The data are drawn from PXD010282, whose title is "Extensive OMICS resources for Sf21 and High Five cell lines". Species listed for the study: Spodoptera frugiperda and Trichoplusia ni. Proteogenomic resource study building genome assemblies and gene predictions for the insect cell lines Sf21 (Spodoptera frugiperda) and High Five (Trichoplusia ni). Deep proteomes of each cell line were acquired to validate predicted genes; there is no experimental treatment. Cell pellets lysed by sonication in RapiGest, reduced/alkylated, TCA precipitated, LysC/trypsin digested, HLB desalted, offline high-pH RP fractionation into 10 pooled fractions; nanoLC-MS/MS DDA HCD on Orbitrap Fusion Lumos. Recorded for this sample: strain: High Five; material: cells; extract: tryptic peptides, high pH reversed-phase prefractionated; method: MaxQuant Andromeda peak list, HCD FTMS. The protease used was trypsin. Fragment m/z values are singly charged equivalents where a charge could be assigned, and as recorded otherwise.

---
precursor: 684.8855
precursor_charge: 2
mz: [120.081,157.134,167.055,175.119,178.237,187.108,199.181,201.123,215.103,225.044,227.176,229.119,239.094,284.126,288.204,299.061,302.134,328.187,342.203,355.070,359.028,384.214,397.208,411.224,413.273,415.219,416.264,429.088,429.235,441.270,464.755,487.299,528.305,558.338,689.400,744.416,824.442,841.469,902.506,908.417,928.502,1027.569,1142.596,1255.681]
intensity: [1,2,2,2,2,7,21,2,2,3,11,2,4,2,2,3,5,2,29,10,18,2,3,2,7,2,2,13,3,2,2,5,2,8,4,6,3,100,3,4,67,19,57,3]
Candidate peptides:
- LLDVSPWAAQLR	secure
Chemical formula: C63H101N17O17
Precursor mass error: +0.2 ppm
Backbone bonds with an ion: 11 of 11
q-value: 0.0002
Protein match: DnaJ homolog subfamily C member 3 (LOC113493013, A0A7E5VE52)
Species: Trichoplusia ni
Order not fixed by the main ion series: none
Fragment ions: 175.119 is y1+, 187.108 is internal-VS, 199.181 is a2+, 201.123 is internal-LD-CO, 215.103 is internal-DV, 227.176 is b2+, 229.119 is internal-LD, 284.126 is internal-DVS-H2O, 288.204 is y2+, 302.134 is internal-DVS, 328.187 is internal-LDV, 342.203 is b3+, 413.273 is a4+, 415.219 is internal-LDVS, 416.264 is y3+, 441.270 is b4+, 464.755 is y8++, 487.299 is y4+, 528.305 is b5+, 558.338 is y5+, 744.416 is y6+, 824.442 is y7-NH3+, 841.469 is y7+, 928.502 is y8+, 1027.569 is y9+, 1142.596 is y10+, 1255.681 is y11+